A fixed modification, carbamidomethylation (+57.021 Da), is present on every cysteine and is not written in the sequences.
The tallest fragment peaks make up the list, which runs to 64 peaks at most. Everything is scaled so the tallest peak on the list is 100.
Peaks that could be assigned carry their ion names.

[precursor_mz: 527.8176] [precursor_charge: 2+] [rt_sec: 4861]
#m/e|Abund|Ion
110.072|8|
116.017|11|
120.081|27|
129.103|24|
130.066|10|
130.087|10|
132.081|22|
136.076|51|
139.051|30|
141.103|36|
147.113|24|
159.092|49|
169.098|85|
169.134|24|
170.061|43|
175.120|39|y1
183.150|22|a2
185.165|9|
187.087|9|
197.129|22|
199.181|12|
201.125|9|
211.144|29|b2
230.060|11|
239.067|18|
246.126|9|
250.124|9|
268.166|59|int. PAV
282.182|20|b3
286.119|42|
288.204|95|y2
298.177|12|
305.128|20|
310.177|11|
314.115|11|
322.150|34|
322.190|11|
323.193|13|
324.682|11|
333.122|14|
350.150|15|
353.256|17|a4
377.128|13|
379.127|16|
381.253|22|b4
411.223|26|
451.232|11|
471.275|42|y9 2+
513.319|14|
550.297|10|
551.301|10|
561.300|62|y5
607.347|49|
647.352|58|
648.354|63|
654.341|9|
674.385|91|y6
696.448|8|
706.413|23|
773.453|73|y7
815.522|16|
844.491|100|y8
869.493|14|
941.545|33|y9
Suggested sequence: IPAVLSADLR
Confidence: 0.99
Next best: none
Calculated monoisotopic mass: 1053.6182 Da
Intensity explained: 39%
Bond coverage: 7 of 9
Protein: Electron transfer flavoprotein subunit beta (692811, Q2F6A1)
Location: 175-184
Measured neutral mass: 1053.621 Da

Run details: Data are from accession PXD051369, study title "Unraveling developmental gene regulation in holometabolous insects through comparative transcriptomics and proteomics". In terms of species, the sample is from Bombyx mori. Sample details: material: whole animal; time: pupa, day 3 post-pupation; stage: pupa. The digesting enzyme was trypsin. Run on Orbitrap Exploris 480, fragmented with HCD.